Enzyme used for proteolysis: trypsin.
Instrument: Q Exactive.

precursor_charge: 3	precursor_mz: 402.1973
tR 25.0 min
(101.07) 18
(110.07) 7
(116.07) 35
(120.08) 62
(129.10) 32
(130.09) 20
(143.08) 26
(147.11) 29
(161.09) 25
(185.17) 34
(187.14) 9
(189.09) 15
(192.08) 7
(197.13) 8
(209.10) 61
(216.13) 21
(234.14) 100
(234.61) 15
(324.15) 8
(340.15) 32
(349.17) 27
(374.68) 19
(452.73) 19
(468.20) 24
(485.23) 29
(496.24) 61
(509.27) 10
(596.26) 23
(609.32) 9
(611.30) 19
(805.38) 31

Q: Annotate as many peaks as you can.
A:
234.14: y2
120.08: imm F
209.10: b2
496.24: y4
340.15: b3
129.10: y1-H2O
147.11: y1
349.17: y3
468.20: b4
596.26: b5
216.13: y2-H2O
130.09: y1-NH3
101.07: imm Q
234.61: b4++
609.32: y5
110.07: imm H

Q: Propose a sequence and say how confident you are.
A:
1. AHMQQLFDSK	99%

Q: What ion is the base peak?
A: The peak at m/z 234.14 is the ion y2, which here means the last 2 residues (SK), charge 1+.

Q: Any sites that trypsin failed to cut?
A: Missed cleavages: none.

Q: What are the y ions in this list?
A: y1, y2, y3, y4 and y5.